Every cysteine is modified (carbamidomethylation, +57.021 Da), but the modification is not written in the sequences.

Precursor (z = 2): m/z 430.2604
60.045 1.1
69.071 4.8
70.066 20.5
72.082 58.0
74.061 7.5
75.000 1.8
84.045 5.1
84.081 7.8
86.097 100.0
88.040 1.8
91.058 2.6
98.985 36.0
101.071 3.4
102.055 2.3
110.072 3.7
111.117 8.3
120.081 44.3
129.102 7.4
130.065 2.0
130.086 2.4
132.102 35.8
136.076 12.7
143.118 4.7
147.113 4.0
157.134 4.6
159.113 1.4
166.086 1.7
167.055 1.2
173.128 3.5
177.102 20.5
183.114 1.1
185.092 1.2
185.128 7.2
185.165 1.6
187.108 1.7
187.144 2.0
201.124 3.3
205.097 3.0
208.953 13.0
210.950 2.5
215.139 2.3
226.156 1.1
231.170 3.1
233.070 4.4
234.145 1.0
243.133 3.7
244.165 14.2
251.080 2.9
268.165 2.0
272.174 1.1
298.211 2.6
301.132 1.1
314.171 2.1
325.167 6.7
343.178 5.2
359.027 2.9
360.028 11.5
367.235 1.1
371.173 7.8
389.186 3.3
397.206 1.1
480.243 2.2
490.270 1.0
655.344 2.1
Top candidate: unknown
Precursor neutral mass: 858.506 Da

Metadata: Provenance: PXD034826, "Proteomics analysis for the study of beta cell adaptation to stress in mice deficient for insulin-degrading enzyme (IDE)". This sample is of Mus musculus origin. Recorded for this sample: strain: NOD; material: pancreatic islets. Peptides were generated by digestion with trypsin. The measurements were made on timsTOF. Where isotope peaks gave a fragment's charge, it was converted to its singly charged m/z.